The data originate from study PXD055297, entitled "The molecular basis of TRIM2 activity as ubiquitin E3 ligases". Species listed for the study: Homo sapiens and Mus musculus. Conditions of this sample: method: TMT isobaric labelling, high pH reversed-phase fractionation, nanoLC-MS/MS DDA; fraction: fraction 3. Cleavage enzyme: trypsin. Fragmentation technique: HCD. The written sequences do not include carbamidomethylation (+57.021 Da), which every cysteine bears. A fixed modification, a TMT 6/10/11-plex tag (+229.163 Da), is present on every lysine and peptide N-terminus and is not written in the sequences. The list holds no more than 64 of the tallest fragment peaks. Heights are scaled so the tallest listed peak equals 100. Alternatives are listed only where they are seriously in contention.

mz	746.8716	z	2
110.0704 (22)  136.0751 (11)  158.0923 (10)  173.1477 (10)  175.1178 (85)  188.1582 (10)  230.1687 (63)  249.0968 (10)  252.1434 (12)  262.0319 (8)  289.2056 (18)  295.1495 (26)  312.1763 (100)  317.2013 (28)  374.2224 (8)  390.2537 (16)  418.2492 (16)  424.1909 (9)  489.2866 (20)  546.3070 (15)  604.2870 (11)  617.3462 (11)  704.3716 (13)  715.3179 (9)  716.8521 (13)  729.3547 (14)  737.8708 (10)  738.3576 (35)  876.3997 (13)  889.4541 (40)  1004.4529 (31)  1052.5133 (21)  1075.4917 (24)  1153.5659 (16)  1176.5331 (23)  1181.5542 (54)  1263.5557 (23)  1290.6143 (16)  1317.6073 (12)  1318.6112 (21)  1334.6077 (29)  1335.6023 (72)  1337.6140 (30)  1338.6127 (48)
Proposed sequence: STAGASGGAYEHR (prob. 99%)
Modified residues: only the fixed ones
Chemical formula: C59[13C]4H98N19[15N]O22
Theoretical neutral mass: 1491.7269 Da
Mass error: +1.2 ppm
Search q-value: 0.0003
Peak identities: 312.1763 y2, 175.1178 y1, 230.1687 intact tag, 1181.5542 b11, 889.4541 b9, 738.3576 precursor-NH3++, 1004.4529 y10, 317.2013 b1, 295.1495 y2-NH3, 1075.4917 y11, 1176.5331 y12, 110.0704 imm H, 1318.6112 b12, 1052.5133 b10, 489.2866 b3, 289.2056 a1, 418.2492 b2, 1153.5659 a11, 390.2537 a2, 546.3070 b4, 704.3716 b6, 876.3997 y8, 617.3462 b5, 604.2870 y4, 136.0751 imm Y, 158.0923 y1-NH3, 737.8708 precursor-H2O++, 715.3179 y6-NH3, 424.1909 y3-NH3